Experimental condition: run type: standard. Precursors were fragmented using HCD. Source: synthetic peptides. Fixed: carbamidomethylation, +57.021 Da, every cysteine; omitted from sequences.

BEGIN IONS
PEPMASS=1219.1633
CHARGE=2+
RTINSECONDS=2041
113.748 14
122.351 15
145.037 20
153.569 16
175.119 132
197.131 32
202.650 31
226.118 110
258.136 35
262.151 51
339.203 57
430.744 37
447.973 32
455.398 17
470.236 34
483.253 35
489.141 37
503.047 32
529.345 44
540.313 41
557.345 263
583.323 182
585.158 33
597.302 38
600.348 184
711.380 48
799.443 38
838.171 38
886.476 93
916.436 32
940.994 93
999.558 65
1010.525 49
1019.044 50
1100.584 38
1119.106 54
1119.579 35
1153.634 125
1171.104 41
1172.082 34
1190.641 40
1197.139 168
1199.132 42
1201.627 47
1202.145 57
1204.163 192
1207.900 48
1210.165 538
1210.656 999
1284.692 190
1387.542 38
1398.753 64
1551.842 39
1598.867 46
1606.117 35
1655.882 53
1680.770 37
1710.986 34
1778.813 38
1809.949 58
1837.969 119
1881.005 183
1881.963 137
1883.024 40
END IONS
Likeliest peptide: ISSLRPQGLSNPSTLSAQPQLSR
Chance of being right: 99%
Modified residues: none
Formula: C103H177N33O35
Monoisotopic mass: 2436.3085 Da
Matched intensity: 71%
Measured neutral mass: 2436.312 Da
Fragment ions: 175.119 (y1), 262.151 (y2), 600.348 (y5), 799.443 (y7), 886.476 (y8), 999.558 (y9), 1284.692 (y12), 1398.753 (y13), 1598.867 (y15), 1655.882 (y16), 1881.005 (y18), 940.994 (y18^2+), 1019.044 (y19^2+), 1119.106 (y21^2+), 557.345 (b5), 1153.634 (b11), 1551.842 (b15), 1837.969 (b18), 583.323 (y5-17), 711.380 (y6-17), 1010.525 (y19-17^2+), 540.313 (b5-17), 529.345 (a5), 1210.165 (p-18^2+), 1210.656 (p-17^2+), 226.118 (int. PQ), 339.203 (int. PQL), 483.253 (int. PQGLS), 597.302 (int. PQGLSN)